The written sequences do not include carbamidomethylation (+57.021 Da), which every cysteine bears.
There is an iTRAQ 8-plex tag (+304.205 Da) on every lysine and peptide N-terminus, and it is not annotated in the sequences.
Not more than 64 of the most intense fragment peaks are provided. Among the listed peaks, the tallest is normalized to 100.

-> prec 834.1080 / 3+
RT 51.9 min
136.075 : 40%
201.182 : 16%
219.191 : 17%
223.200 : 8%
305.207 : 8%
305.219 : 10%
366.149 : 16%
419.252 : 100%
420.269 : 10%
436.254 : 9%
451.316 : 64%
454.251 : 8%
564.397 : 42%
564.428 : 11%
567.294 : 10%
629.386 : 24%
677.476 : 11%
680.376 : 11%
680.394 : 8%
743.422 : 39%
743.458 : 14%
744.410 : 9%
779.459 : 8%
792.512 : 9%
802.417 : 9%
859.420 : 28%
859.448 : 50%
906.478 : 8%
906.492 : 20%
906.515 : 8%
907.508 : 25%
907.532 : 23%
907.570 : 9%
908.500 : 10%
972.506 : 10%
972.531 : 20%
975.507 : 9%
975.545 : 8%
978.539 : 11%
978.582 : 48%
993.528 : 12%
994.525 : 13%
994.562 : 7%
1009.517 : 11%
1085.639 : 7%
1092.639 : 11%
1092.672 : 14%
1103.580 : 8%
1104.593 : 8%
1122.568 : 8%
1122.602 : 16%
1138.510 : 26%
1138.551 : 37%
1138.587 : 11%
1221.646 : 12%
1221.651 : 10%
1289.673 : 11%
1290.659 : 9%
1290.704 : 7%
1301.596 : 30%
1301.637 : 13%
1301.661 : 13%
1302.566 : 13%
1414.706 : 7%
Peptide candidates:
1) MMIVDDEYIIIGSANINQR selected as M+1	high
Mods: only the fixed ones; Chemical formula: C101[13C]7H179N28[15N]O34S2; Monoisotopic mass: 2498.2816 Da; Share of listed intensity explained: 22%; Observed mass: 2499.302 Da (M+1 peak)
Peak labels:
136.075 : 40% <immonium Y>
201.182 : 16% <none>
219.191 : 17% <none>
223.200 : 8% <none>
305.207 : 8% <none>
305.219 : 10% <none>
366.149 : 16% <none>
419.252 : 100% <none>
420.269 : 10% <none>
436.254 : 9% <b1>
451.316 : 64% <none>
454.251 : 8% <none>
564.397 : 42% <none>
564.428 : 11% <none>
567.294 : 10% <b2>
629.386 : 24% <none>
677.476 : 11% <none>
680.376 : 11% <b3>
680.394 : 8% <none>
743.422 : 39% <none>
743.458 : 14% <none>
744.410 : 9% <none>
779.459 : 8% <b4>
792.512 : 9% <none>
802.417 : 9% <y7>
859.420 : 28% <none>
859.448 : 50% <y8>
906.478 : 8% <none>
906.492 : 20% <none>
906.515 : 8% <none>
907.508 : 25% <none>
907.532 : 23% <none>
907.570 : 9% <none>
908.500 : 10% <none>
972.506 : 10% <none>
972.531 : 20% <y9>
975.507 : 9% <none>
975.545 : 8% <none>
978.539 : 11% <none>
978.582 : 48% <none>
993.528 : 12% <none>
994.525 : 13% <none>
994.562 : 7% <none>
1009.517 : 11% <b6>
1085.639 : 7% <none>
1092.639 : 11% <none>
1092.672 : 14% <none>
1103.580 : 8% <none>
1104.593 : 8% <none>
1122.568 : 8% <none>
1122.602 : 16% <none>
1138.510 : 26% <none>
1138.551 : 37% <b7>
1138.587 : 11% <none>
1221.646 : 12% <none>
1221.651 : 10% <none>
1289.673 : 11% <none>
1290.659 : 9% <none>
1290.704 : 7% <none>
1301.596 : 30% <b8>
1301.637 : 13% <none>
1301.661 : 13% <none>
1302.566 : 13% <none>
1414.706 : 7% <b9>

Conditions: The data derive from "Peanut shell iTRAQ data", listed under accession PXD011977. Species of origin: Arachis hypogaea. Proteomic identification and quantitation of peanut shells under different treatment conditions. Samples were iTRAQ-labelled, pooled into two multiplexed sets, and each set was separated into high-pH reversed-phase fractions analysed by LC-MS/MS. Sample conditions: run type: fraction series; material: shell; extract: high-pH reversed-phase peptide fraction; itraq channels: mixed treatment conditions. The sample was digested using trypsin. Spectrometer: TripleTOF 5600.